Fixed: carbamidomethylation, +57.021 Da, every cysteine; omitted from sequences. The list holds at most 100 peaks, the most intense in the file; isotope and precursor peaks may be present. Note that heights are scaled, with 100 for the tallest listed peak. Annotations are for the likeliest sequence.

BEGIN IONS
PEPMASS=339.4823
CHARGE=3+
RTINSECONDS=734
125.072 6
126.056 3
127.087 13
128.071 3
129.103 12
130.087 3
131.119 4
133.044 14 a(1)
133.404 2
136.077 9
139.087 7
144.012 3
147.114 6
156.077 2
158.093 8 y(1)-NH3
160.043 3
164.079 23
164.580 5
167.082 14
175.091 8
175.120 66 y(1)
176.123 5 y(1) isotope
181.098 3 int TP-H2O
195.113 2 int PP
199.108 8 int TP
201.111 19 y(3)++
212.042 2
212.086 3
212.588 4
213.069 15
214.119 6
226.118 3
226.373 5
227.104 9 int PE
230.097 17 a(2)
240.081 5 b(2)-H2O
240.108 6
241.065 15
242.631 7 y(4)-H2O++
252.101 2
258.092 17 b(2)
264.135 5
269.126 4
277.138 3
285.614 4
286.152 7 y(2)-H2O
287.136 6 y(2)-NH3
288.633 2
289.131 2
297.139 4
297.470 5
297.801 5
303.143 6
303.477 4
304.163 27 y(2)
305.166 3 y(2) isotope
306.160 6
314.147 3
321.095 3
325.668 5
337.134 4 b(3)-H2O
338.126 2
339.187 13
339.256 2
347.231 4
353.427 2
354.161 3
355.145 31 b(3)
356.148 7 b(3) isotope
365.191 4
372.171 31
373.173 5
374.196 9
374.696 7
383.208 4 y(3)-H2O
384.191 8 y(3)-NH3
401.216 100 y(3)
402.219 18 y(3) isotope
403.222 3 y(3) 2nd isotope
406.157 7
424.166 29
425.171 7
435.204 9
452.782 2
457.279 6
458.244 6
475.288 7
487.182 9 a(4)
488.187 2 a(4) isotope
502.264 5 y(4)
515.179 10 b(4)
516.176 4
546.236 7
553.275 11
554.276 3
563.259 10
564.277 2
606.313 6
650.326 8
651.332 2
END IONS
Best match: CPPCTPER - very strong, 99%
Modifications: only the fixed ones; Calculated monoisotopic mass: 1015.4215 Da; Error: +3.5 ppm; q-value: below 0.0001; Species: Homo sapiens; Order taken from the database: C1-P2

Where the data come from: Species of origin: Homo sapiens. Sample details: material: conditioned medium; extract: GFP-trap immunoprecipitation after DTBP cross-linking. The proteins had been digested by trypsin. MS/MS on Q Exactive HF, fragmentation by HCD.